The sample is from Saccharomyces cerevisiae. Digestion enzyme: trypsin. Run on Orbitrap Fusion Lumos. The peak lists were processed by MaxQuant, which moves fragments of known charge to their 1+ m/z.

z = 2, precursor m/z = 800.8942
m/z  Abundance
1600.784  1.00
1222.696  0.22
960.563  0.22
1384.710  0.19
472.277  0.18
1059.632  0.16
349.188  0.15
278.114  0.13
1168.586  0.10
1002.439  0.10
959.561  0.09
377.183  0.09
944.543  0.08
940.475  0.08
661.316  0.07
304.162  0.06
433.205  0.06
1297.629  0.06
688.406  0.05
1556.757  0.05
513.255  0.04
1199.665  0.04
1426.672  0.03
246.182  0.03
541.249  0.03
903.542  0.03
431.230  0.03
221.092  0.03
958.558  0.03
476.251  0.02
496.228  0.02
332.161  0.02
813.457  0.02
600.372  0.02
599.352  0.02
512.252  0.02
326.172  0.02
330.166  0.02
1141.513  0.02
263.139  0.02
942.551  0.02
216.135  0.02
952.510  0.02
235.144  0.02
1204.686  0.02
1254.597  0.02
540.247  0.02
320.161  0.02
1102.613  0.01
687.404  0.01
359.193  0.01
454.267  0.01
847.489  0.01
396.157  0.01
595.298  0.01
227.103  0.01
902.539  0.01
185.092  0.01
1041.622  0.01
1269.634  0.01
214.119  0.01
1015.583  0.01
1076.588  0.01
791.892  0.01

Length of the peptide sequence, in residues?
13 residues in total.

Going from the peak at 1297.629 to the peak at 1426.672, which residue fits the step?
Between the peaks lies a gap of 129.043, matching glutamate (E), for which the residue mass is 129.043.

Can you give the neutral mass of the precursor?
1599.774 Da, obtained as 2 × (m/z − 1.00728).

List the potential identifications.
1. TDIIRPEDLDEER (confidence 99%)

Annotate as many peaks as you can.
304.16 [y2], 330.17 [b3], 433.21 [y3], 599.35 [b5], 661.32 [y5], 791.89 [prec-H2O 2+], 940.48 [b8], 1002.44 [y8], 1141.51 [y9-NH3], 1168.59 [b10], 1254.60 [y10-NH3], 1269.63 [a11], 1297.63 [b11], 1384.71 [y11], 1426.67 [b12], 1600.78 [prec]

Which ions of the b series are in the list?
b3, b5, b8, b10, b11 and b12.

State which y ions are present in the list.
y2, y3, y5, y8 and y11.

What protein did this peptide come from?
Nucleolar GTP-binding protein 1 (NOG1, Q02892), residues 290 to 302.

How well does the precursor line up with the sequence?
Calculated m/z 800.8943 implies an error of -0.1 ppm.